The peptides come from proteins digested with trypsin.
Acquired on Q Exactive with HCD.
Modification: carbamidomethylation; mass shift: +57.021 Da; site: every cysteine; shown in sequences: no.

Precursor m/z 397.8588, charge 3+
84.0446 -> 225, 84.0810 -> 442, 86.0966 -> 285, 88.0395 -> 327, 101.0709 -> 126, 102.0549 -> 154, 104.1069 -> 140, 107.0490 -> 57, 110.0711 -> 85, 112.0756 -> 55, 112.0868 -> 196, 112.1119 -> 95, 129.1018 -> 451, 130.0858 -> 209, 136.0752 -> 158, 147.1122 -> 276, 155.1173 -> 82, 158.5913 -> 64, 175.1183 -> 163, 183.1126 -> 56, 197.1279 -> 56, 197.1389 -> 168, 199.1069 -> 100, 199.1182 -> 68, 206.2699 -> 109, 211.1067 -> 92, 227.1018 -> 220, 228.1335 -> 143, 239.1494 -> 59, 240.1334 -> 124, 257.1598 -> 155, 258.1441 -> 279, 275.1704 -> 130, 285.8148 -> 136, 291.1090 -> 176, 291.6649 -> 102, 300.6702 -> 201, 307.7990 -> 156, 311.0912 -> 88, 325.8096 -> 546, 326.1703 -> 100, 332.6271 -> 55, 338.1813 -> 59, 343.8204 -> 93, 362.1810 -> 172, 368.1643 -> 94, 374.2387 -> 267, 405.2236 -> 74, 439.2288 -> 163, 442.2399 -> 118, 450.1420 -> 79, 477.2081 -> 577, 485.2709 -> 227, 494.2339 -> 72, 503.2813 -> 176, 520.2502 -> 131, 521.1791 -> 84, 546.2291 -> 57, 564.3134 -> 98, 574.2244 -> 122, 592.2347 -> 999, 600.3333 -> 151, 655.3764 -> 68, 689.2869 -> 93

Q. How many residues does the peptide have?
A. The peptide is 9 residues long.

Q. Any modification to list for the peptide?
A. Yes - acetylation on the N-terminus.

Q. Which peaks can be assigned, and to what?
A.
- E-H2O immonium, 84.0446
- K-NH3 immonium, 84.0810
- D immonium, 88.0395
- Q immonium, 101.0709
- E immonium, 102.0549
- R-NH3 immonium, 112.0868
- y1-H2O, 129.1018
- y1-NH3, 130.0858
- Y immonium, 136.0752
- y1, 147.1122
- b1, 199.1182
- y2-H2O, 257.1598
- y2-NH3, 258.1441
- y2, 275.1704
- y5-H2O²⁺, 291.6649
- y5²⁺, 300.6702
- int(PEV), 326.1703
- b2, 362.1810
- y3, 374.2387
- b3, 477.2081
- y4-H2O, 485.2709
- y4, 503.2813
- b4-H2O, 574.2244
- b4, 592.2347
- y5, 600.3333
- b5, 689.2869

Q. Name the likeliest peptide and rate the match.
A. [Acetyl]-RYDDPEVQK
How sure: 0.85

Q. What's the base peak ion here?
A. The annotation at m/z 592.2347 is b4, which stands for the first 4 residues (RYDD), charge 1+.